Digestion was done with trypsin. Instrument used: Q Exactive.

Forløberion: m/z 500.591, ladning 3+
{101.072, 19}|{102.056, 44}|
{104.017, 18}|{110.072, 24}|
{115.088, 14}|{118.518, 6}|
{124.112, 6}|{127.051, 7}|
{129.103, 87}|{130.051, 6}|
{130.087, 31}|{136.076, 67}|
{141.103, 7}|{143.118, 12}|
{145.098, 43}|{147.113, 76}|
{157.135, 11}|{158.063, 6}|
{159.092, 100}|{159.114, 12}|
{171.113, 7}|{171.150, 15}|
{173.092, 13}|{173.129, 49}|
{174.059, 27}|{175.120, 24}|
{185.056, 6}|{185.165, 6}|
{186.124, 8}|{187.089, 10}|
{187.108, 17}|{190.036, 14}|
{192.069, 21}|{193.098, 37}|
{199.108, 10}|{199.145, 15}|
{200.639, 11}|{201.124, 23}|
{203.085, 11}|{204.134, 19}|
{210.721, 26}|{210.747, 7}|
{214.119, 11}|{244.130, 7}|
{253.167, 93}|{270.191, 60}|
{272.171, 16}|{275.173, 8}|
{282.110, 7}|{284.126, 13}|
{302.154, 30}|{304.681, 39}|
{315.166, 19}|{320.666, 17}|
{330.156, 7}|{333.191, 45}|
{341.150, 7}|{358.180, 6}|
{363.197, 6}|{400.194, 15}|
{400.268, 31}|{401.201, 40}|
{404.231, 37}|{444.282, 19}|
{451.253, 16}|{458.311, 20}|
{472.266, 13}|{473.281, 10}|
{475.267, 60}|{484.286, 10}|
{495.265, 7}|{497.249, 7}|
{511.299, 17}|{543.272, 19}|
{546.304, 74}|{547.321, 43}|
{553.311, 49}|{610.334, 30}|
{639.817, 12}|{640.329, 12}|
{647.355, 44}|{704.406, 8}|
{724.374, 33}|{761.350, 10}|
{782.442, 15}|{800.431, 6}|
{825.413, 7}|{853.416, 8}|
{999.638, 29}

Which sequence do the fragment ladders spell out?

For precursor m/z 500.591 and charge 3+: neutral mass 1498.751 Da.

y series read C-terminus first; origin at water plus a proton (19.018):
y1 147.113: +128.095 = K
y2 333.191: +186.078 = W
y3 404.231: +71.040 = A
y4 475.267: +71.036 = A
y5 546.304: +71.037 = A
y6 647.355: +101.051 = T
From the final y ion to the full peptide (MH+): 852.40 = an open gap

The b-ion series, read from the N-terminus, with a start of 1.007 (one proton):
b2 270.191: +269.184 = a gap, perhaps L/I + R
b? 553.311: +283.120 = a gap, perhaps P + W
b? 610.334: +57.023 = G
b? 724.374: +114.040 = N
b? 853.416: +129.042 = E

The steps fix [gap 269.184][gap 283.120]GNETAAAWK, where a mass stands for residues that they leave open.

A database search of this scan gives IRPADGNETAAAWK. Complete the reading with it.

269.184 = IR (calculated 269.185)
283.120 = PAD (calculated 283.117)
Total: 1498.753 Da calculated, 1498.751 Da from the precursor.

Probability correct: 0.99
Ion assignments:
- 102.056: imm E
- 129.103: y1-H2O
- 130.087: y1-NH3
- 147.113: y1
- 159.092: imm W
- 175.120: b3-H2O^2+
- 214.119: internal AAA
- 244.130: internal TAA
- 253.167: b2-NH3
- 270.191: b2
- 284.126: internal PAD
- 315.166: internal TAAA
- 333.191: y2
- 404.231: y3
- 475.267: y4
- 546.304: y5
- 553.311: b5
- 610.334: b6
- 647.355: y6
- 724.374: b7
- 853.416: b8